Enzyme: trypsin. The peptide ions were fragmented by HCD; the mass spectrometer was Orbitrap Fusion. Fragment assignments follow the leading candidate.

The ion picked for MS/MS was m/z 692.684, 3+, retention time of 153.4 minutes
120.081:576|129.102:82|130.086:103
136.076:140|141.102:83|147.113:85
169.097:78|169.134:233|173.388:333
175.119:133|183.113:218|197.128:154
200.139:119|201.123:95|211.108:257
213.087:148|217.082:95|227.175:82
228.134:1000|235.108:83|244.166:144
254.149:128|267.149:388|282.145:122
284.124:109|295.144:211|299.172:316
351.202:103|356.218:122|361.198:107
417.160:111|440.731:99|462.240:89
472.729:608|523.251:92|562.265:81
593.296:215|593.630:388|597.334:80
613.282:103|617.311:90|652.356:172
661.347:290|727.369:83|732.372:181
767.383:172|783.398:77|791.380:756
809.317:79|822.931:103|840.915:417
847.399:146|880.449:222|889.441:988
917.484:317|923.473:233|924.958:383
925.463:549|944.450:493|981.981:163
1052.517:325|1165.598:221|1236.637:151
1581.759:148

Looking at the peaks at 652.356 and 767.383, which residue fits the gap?
Subtraction gives 115.027, which matches the residue mass of aspartate (D) (115.027).

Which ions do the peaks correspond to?
imm(Y) 136.08, internal-AP-CO 141.10, internal-AP 169.10, internal-PV-CO 169.13, y1+ 175.12, internal-PV 197.13, a2+ 200.14, b2-NH3+ 211.11, internal-SE 217.08, b2+ 228.13, b3-NH3+ 282.15, b3+ 299.17, y2+ 361.20, internal-SEEA 417.16, y7++ 462.24, y15+++ 593.30, y15+++ iso1 593.63, internal-PVSEEA 613.28, y4+ 652.36, y5+ 767.38, y13++ 791.38, y14++ 840.92, y15++ 889.44, y7+ 923.47, y16++ 924.96, y16++ iso1 925.46, y17++ 981.98, y8+ 1052.52, y9+ 1165.60, y10+ 1236.64, y13+ 1581.76

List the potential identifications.
LNAPVSEEALEGVDKYWR
Match probability: 99%